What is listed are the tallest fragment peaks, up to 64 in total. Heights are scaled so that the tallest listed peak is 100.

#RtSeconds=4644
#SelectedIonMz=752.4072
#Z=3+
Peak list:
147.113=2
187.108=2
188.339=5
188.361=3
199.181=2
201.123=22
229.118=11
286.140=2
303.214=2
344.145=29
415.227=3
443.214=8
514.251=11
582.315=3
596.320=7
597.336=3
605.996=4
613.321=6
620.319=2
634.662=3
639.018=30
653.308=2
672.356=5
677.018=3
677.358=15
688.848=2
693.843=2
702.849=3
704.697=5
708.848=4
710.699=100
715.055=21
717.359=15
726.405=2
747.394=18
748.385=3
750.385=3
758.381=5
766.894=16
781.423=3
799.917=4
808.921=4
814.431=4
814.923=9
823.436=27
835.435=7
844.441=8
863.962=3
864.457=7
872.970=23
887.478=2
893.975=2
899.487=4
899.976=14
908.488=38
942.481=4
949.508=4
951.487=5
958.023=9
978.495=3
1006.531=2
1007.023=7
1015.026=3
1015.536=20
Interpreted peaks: 147.113 y1, 596.320 y11++, 766.894 y14++, 1015.026 y19++, 677.018 y19+++, 201.123 y4-NH3++, 758.381 y14-NH3++, 199.181 a2
Proposed peptide: LIPGNEVQRGEPEALYAAVTK
How sure: 60%
Close rivals: none of these, 40%
Neutral mass: 2254.200 Da

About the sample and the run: In terms of species, the sample is from Mus musculus. The sample: strain: C57BL/10J; extract: SDS lysate, MED FASP LysC and trypsin digest. The enzyme used for digestion was trypsin. Instrument used: Q Exactive HF. Fragmentation used: HCD.